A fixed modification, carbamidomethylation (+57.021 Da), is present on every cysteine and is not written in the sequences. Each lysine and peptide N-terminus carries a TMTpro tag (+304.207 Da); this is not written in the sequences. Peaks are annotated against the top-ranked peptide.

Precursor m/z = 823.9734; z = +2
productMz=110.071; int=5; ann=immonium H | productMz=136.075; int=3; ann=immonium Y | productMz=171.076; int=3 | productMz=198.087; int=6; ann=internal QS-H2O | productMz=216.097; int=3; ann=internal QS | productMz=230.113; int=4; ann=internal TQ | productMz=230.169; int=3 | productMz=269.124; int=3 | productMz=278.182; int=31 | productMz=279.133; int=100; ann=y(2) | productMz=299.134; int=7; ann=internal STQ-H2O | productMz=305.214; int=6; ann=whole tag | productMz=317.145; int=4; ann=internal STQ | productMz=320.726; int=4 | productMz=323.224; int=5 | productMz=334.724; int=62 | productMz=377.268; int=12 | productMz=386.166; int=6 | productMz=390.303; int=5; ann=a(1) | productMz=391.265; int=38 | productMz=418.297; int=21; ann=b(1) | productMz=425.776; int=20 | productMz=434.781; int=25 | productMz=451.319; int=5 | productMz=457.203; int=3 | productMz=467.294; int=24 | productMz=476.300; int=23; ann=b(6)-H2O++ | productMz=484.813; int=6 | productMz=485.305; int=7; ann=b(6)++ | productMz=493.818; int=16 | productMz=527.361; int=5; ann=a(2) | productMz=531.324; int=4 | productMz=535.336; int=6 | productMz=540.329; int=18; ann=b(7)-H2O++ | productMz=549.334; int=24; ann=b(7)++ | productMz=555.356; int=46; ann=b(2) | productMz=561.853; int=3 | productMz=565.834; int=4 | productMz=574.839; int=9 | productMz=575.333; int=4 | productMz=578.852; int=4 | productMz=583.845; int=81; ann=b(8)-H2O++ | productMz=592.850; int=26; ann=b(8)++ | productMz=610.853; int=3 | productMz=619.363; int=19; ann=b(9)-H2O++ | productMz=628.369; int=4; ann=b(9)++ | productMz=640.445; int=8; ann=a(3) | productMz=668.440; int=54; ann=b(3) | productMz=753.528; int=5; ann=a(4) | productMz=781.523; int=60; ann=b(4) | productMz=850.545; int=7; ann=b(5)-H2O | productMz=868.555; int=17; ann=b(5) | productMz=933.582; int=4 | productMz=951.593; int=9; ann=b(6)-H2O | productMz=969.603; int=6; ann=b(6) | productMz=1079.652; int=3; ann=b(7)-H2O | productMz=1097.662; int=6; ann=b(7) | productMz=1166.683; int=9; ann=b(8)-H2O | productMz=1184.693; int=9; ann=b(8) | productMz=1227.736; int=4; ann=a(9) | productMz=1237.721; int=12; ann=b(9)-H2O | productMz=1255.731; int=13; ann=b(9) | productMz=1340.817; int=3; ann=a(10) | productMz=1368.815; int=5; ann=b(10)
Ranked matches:
* IHLISTQSAIPY, probability 0.99
Monoisotopic mass: 1645.9364 Da; Explained intensity: 68%; Protein: Fibrinogen gamma chain (FGG, P02679); Protein positions: 259-270; Species: Homo sapiens; Observed mass: 1645.932 Da; Order not fixed by the main ion series: P11-Y12

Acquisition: Material from Homo sapiens was analysed. The protease here was trypsin. The instrument in this experiment was Orbitrap Exploris 480; ions were fragmented by HCD.